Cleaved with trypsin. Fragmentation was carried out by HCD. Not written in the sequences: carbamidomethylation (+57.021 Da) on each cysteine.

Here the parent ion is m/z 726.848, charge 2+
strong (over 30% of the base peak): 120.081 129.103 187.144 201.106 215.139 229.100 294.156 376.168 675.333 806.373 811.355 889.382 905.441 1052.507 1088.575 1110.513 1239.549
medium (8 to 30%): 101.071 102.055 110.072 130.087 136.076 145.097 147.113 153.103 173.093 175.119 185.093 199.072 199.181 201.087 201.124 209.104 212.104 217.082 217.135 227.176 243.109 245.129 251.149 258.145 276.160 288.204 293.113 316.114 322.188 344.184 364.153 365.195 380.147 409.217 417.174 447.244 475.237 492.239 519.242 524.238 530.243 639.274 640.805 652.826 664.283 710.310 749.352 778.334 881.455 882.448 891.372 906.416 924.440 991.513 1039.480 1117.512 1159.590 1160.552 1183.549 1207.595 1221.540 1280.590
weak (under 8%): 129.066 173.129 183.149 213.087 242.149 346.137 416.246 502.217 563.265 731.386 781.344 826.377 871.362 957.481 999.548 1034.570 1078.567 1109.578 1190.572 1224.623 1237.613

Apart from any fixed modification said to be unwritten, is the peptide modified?
No, there is none to report.

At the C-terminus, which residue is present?
Lysine, K.

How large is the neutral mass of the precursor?
It is 1451.681 Da, since (m/z − 1.00728) × 2 gives that value.

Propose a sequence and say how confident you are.
  TAPMFVMGVNEEK - 0.99

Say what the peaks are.
mz,ion
102.055,immonium E
120.081,immonium F
129.103,y1-H2O
130.087,y1-NH3
145.097,a2
147.113,y1
173.093,b2
242.149,a3
258.145,y2-H2O
276.160,y2
376.168,int(PMF)
475.237,int(PMFV)
502.217,y4-NH3
519.242,y4
530.243,b5-H2O
640.805,y11++
675.333,y6
806.373,y7
905.441,y8
1052.507,y9
1183.549,y10
1280.590,y11

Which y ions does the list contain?
y1, y2, y4, y6, y7, y8, y9, y10 and y11.

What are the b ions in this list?
b2.

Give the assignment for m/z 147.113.
m/z 147.113 = y1; the last residue (K), charge 1+.